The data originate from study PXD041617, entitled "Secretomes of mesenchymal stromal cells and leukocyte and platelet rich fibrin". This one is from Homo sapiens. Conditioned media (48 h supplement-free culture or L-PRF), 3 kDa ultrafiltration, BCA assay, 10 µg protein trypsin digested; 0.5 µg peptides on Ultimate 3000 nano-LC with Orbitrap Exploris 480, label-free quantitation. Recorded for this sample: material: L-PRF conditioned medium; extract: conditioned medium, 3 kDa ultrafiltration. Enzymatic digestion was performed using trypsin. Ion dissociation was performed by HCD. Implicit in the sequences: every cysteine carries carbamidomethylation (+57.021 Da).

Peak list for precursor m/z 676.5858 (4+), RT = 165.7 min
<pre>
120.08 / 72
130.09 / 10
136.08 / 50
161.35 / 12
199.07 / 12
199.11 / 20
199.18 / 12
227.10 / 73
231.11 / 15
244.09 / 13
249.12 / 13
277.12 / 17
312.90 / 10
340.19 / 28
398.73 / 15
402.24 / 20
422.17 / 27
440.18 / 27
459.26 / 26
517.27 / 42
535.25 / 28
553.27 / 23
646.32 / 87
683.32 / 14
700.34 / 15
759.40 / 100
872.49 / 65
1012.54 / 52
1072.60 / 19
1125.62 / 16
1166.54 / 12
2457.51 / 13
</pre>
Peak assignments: 402.24 [y3]; 517.27 [y4]; 646.32 [y5]; 759.40 [y6]; 872.49 [y7]; 1072.60 [y9]; 277.12 [b2]; 553.27 [b4]; 700.34 [b5]; 422.17 [b3-H2O]; 535.25 [b4-H2O]; 249.12 [a2]; 199.11 [PT internal]; 244.09 [EN internal]; 120.08 [imm. F]; 136.08 [imm. Y]
Proposed peptides:
1) EFYLFPTVFDENESLLLEDNIR 90%
PTMs: none | Calculated mass: 2702.3116 Da | Precursor error: +0.9 ppm | Explained intensity: 64% | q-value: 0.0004 | Protein: Ceruloplasmin (CP, P00450) | Protein positions: 577-598 | Neutral mass: 2702.314 Da